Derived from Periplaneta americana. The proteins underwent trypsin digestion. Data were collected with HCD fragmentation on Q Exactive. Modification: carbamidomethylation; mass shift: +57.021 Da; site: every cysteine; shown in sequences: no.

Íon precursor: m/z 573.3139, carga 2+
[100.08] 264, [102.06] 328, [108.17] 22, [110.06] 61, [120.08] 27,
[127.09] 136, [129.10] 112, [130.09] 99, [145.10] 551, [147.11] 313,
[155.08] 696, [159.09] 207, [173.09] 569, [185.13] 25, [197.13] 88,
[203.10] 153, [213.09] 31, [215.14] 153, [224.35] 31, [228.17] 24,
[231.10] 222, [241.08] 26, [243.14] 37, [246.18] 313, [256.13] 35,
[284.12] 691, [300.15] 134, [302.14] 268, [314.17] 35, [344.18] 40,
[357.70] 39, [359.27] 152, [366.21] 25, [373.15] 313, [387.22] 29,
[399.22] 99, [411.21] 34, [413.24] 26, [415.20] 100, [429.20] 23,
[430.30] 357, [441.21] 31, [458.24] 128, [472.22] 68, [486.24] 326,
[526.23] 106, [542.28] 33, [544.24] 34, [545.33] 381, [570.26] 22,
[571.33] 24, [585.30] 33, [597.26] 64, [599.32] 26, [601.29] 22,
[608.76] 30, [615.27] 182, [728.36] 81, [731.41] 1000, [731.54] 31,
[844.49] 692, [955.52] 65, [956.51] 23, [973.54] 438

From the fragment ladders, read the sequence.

The precursor at m/z 573.3139 with charge 2+ has a neutral mass of 1144.613 Da.

The y ladder begins at 19.018 (water plus a proton) and is read from the C-terminus:
y1 147.11: +128.09 = K
y2 246.18: +99.07 = V
y3 359.27: +113.09 = L/I
y4 430.30: +71.03 = A
y5 545.33: +115.03 = D
y6 731.41: +186.08 = W
y7 844.49: +113.08 = L/I
y8 973.54: +129.05 = E
From the last y ion to the intact peptide (MH+): 172.08 = a gap that may be A + T (this step gives no order)

Series: b; read from: N-terminus; start: a proton (1.007):
b2 173.09: +172.08 = a gap that may be A + T (this step gives no order)
b3 302.14: +129.05 = E

From these steps alone: [172.08 Da]ELWDALVK. L = Leu or Ile.

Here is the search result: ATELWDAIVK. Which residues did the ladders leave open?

Gap 172.08 -> AT (172.085)
The peptide's calculated mass is 1144.613 Da.

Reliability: 99%
Explained peaks: {"y6": 731.41, "b2-H2O": 155.08, "y7": 844.49, "b3-H2O": 284.12, "b2": 173.09, "a2": 145.10, "y8": 973.54, "y5": 545.33, "y4": 430.30, "Imm-E": 102.06, "int LWDA": 486.24, "y2": 246.18, "y1": 147.11, "int WDA": 373.15, "b3": 302.14, "int TE": 231.10, "Imm-W": 159.09, "int TE-CO": 203.10, "int EL-CO": 215.14, "y3": 359.27, "y1-H2O": 129.10, "y1-NH3": 130.09, "int DAIV": 399.22, "y8-H2O": 955.52, "int TEL": 344.18, "y6-NH3²⁺": 357.70, "int EL": 243.14, "int ELWD": 544.24, "int TE-H2O": 213.09, "int AI": 185.13, "y6²⁺": 366.21, "y2-H2O": 228.17, "y8-NH3": 956.51}